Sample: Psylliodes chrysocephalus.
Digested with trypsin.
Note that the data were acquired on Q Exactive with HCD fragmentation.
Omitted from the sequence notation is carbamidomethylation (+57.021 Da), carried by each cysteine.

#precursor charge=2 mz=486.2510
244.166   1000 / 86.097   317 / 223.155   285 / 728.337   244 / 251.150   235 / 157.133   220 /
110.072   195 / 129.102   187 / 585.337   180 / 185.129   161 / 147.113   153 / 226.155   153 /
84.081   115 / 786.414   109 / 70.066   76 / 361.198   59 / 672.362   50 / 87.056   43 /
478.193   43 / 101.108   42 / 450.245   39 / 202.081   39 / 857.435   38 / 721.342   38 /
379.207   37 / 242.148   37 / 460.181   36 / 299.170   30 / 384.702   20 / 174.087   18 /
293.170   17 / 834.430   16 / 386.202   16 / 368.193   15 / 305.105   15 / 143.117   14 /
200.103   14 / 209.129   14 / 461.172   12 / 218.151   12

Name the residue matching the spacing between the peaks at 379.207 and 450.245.
It works out to 71.038, which fits alanine (A) (residue mass 71.037).

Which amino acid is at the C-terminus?
K, that is, lysine.

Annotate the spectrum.
| m/z | ion |
|---|---|
| 147.11 | y1 +K |
| 244.17 | y2 +P |
| 721.34 | y6 |
| 834.43 | y7 +I |
| 251.15 | b2 +HI |
| 379.21 | b3 +Q |
| 450.25 | b4 +A |
| 728.34 | b6 +YD |
| 129.10 | y1-H2O |
| 226.16 | y2-H2O |
| 361.20 | b3-H2O |
| 223.16 | a2 |
| 200.10 | int QA |
| 242.15 | int IQ |
| 478.19 | int QAYD |
| 70.07 | immonium P |
| 84.08 | immonium K-NH3 |
| 86.10 | immonium L/I |
| 101.11 | immonium K |
| 110.07 | immonium H |

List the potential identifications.
HIQAYDPK (confident)

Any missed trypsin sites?
Missed cleavages: none.

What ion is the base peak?
Peak m/z 244.166 -> y2: the last 2 residues (PK), charge 1+.

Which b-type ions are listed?
b2, b3, b4 and b6.

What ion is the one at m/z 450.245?
The m/z 450.245 peak is b4, meaning the first 4 residues (HIQA), charge 1+.